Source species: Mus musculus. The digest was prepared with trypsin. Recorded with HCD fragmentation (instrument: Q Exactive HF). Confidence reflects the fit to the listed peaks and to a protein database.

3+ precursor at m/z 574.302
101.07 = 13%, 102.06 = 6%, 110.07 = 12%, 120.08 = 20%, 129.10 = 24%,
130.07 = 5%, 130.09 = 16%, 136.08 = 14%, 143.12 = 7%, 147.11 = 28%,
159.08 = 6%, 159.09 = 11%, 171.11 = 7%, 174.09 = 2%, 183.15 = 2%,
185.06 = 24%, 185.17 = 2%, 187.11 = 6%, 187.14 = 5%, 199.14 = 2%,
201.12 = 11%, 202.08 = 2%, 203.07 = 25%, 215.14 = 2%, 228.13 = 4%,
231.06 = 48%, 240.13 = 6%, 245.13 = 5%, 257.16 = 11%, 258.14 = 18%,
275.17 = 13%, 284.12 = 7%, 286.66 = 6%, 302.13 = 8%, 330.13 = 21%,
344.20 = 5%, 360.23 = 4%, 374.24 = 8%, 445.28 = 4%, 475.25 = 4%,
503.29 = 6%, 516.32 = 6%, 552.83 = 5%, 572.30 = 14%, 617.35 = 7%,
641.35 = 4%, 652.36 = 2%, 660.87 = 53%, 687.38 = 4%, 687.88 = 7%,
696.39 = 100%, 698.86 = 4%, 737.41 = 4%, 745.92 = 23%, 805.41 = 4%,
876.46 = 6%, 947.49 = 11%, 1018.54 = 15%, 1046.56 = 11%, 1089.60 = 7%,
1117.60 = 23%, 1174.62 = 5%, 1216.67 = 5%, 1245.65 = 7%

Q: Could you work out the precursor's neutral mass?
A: The expression (m/z − 1.00728) × 3 evaluates to 1719.884 Da.

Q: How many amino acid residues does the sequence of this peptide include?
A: It contains 16 residues.

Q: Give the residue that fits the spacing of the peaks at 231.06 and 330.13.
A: The separation is 99.07, consistent with valine (V) at residue mass 99.07.

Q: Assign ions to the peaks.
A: 101.07: imm. Q; 102.06: imm. E; 129.10: y1-H2O; 130.09: y1-NH3; 136.08: imm. Y; 143.12: internal-VA-CO; 147.11: y1; 159.08: internal-AS; 171.11: internal-VA; 203.07: a2; 228.13: internal-VQ; 231.06: b2; 257.16: y2-H2O; 258.14: y2-NH3; 275.17: y2; 302.13: a3; 330.13: b3; 374.24: y3; 445.28: y4; 503.29: y9++; 516.32: y5; 552.83: y10++; 617.35: y11++; 652.36: y12-NH3++; 660.87: y12++; 687.38: y13-H2O++; 687.88: y13-NH3++; 696.39: y13++; 737.41: y14-NH3++; 745.92: y14++; 1216.67: y11-NH3

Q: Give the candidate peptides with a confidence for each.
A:
#1 DDVASEVYRAVAAVQK	99%